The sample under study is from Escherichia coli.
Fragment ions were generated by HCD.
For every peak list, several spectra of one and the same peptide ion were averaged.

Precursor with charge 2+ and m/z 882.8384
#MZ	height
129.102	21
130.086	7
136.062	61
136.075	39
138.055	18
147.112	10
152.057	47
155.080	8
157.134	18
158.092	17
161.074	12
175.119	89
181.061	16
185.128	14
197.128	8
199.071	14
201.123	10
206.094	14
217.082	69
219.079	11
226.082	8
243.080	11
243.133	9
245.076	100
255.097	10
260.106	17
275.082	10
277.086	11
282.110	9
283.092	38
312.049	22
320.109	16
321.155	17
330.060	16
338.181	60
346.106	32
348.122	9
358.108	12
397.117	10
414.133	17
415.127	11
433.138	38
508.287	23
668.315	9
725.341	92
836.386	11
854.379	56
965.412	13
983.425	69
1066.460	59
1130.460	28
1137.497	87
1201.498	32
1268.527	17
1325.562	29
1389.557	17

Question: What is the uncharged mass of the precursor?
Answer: First m/z − 1.00728, then × 2: 1763.662 Da.

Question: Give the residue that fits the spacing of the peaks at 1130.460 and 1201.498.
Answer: Gap 71.038: alanine (A), residue mass 71.037.

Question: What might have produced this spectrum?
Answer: DEMGMAM[+15.9949]EEGC[+57.0215]GIYR (prob. 99%)

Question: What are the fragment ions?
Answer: {"175.119": "y1", "338.181": "y2", "508.287": "y4", "668.315": "y5", "725.341": "y6", "854.379": "y7", "983.425": "y8", "1130.460": "y9", "1201.498": "y10", "1389.557": "y12", "245.076": "b2", "433.138": "b4", "158.092": "y1-NH3", "321.155": "y2-NH3", "965.412": "y8-H2O", "1066.460": "y9-CH4SO", "1137.497": "y10-CH4SO", "1268.527": "y11-CH4SO", "1325.562": "y12-CH4SO", "358.108": "b3-H2O", "415.127": "b4-H2O", "217.082": "a2", "348.122": "a3", "219.079": "int(AM[+15.9949])", "260.106": "int(GMA)", "275.082": "int(GC[+57.0215]G)", "277.086": "int(M[+15.9949]E)", "320.109": "int(MGM)", "136.075": "imm(Y)"}

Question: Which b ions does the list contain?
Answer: b2 and b4.